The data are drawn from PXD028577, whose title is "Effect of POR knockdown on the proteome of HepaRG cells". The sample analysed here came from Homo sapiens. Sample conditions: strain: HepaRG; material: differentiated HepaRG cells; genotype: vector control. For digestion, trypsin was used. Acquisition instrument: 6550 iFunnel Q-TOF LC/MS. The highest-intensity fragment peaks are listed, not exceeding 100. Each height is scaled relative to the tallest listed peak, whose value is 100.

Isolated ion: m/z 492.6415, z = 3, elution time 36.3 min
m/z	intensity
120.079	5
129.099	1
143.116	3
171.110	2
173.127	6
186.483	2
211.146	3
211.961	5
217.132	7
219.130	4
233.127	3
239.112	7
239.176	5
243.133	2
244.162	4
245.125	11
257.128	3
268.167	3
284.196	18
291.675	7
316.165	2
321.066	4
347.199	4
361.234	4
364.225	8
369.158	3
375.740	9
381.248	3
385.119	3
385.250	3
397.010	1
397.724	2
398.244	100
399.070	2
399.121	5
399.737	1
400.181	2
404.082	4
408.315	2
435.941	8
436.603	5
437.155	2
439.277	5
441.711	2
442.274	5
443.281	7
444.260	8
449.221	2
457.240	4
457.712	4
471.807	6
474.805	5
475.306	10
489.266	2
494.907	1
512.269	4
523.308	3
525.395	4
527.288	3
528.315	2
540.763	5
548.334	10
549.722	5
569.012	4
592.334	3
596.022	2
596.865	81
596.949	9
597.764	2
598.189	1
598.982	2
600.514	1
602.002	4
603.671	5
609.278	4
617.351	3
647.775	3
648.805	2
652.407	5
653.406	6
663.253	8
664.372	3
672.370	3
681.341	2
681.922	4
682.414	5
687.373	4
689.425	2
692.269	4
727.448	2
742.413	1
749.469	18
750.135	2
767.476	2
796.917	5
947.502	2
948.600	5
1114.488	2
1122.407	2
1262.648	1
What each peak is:
m/z 120.08: immonium F
m/z 143.12: a2
m/z 171.11: b2
m/z 268.17: GIP internal
m/z 284.20: b3
m/z 316.17: PFA internal
m/z 364.23: b7^2
m/z 381.25: b4
m/z 385.25: y3
m/z 398.24: y11^3
m/z 435.94: y12^3
m/z 439.28: y8^2
m/z 442.27: y4
m/z 444.26: PFAK internal
m/z 474.81: y9^2
m/z 528.32: b5
m/z 548.33: y10^2
m/z 596.87: y11^2
m/z 652.41: y6
m/z 653.41: y12^2
m/z 681.92: y13^2
m/z 727.45: b7
m/z 749.47: y7
m/z 948.60: y9
Match: LGIPFAKPPLGPLR
Est. probability: 99%
PTMs: none
Molecular formula: C72H118N18O15
Calculated mass: 1474.9024 Da
Cleavages seen: 10 of 13
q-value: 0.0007
Neutral mass: 1474.903 Da
Cleavage: one end was not made by the enzyme
Stretches of unproven order: P9-L10, P12-R14